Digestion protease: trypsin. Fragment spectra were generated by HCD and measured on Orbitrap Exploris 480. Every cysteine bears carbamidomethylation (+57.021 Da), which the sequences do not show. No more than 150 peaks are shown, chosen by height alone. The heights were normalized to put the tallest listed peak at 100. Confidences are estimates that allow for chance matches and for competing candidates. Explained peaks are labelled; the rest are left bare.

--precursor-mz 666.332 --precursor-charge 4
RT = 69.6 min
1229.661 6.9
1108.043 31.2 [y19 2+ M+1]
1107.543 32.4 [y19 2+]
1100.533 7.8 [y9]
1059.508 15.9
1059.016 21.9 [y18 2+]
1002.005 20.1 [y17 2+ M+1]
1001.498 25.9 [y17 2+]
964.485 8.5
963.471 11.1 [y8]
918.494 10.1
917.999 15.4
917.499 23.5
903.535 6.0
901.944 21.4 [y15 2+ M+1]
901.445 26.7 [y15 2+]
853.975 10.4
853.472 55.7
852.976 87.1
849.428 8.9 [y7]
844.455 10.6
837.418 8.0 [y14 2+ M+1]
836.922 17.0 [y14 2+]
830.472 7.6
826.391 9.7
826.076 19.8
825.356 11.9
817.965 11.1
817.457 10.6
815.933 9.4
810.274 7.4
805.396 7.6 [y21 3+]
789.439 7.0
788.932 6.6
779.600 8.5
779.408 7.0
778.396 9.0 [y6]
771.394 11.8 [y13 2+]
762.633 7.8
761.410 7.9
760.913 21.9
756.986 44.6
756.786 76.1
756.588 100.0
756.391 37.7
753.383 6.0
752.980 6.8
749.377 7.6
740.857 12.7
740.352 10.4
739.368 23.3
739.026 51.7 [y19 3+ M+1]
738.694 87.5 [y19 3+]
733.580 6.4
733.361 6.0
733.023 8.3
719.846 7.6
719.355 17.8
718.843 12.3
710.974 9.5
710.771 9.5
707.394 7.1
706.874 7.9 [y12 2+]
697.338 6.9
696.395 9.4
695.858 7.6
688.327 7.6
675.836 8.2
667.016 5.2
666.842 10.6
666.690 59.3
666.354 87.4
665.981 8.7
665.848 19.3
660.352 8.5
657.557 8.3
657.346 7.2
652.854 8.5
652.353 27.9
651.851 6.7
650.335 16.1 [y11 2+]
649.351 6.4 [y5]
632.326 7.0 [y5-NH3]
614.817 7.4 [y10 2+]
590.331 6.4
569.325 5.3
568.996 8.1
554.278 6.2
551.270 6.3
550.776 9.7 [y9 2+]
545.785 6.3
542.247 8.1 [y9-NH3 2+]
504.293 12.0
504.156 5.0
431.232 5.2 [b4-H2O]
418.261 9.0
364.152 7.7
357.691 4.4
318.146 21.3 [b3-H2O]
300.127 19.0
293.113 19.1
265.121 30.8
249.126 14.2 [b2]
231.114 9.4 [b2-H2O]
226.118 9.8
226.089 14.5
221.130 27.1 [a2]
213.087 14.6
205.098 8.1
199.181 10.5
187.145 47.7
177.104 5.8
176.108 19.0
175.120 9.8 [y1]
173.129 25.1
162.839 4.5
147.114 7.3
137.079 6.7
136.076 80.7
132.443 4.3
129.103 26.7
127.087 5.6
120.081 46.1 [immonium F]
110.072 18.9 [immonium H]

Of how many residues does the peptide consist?
A total of 23 residues.

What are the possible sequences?
FTSIPDSLEMELAKHNAETMNKR (prob. 0.99)

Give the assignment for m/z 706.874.
That's y12 2+ at m/z 706.874, in other words the last 12 residues (LAKHNAETMNKR), charge 2+.

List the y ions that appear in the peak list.
y1, y5, y6, y7, y8, y9, y10, y11, y12, y13, y14, y15, y17, y18, y19 and y21.

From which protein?
Nebulin isoform X1 (NEB, A0ABM5F1Q5, Pogona vitticeps), residues 3181 to 3203.

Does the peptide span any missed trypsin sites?
Number missed: 2, directly after K14 and K22.